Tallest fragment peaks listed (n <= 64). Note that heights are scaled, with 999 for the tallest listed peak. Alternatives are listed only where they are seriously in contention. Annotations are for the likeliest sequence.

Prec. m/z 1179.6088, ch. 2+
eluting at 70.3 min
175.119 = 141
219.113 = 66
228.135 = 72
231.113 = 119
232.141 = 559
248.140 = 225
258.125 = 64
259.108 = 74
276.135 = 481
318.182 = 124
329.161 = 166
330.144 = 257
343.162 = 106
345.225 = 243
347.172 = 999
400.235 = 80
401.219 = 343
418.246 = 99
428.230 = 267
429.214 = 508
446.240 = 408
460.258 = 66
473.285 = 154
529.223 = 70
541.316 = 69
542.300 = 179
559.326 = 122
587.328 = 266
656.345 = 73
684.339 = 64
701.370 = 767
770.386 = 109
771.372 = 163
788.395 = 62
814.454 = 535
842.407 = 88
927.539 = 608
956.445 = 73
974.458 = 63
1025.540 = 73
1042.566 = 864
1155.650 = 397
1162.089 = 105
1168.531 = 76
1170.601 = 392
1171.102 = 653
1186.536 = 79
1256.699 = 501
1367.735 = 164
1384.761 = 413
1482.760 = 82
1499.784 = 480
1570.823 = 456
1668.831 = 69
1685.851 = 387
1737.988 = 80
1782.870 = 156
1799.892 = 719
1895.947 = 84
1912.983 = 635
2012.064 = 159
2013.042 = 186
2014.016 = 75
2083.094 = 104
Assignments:
175.119: y_1
232.141: y_2
345.225: y_3
473.285: y_4
587.328: y_5
701.370: y_6
814.454: y_7
927.539: y_8
1042.566: y_9
1155.650: y_10
1256.699: y_11
1384.761: y_12
1499.784: y_13
1570.823: y_14
1685.851: y_15
1799.892: y_16
1912.983: y_17
2083.094: y_19
276.135: b_2
347.172: b_3
446.240: b_4
559.326: b_5
788.395: b_7
974.458: b_9
684.339: y_6-NH3
1025.540: y_9-NH3
1367.735: y_12-NH3
1482.760: y_13-NH3
1668.831: y_15-NH3
1782.870: y_16-NH3
1895.947: y_17-NH3
258.125: b_2-H2O
259.108: b_2-NH3
329.161: b_3-H2O
330.144: b_3-NH3
428.230: b_4-H2O
429.214: b_4-NH3
541.316: b_5-H2O
542.300: b_5-NH3
656.345: b_6-NH3
770.386: b_7-H2O
771.372: b_7-NH3
842.407: b_8-NH3
956.445: b_9-H2O
1186.536: b_11-NH3
248.140: a_2
418.246: a_4
1170.601: p-H2O^2
1171.102: p-NH3^2
219.113: internal-FA
228.135: internal-LN
318.182: internal-FAV
343.162: internal-LND
Shortlist:
1. QFAVLNDADQTIDLLNNQIGR (0.99)
Elemental formula: C101H164N30O35 | Cleavages seen: 19 of 20 | Protein match: DUF6973 domain-containing protein (GPY51_24300, A0A6L9JVI2) | Position in protein: 380-400 | Measured neutral mass: 2357.203 Da | Stretches of unproven order: Q1-F2

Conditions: The sample was sourced from Photorhabdus laumondii. The digestion used trypsin. Mass spectrometer: Q Exactive.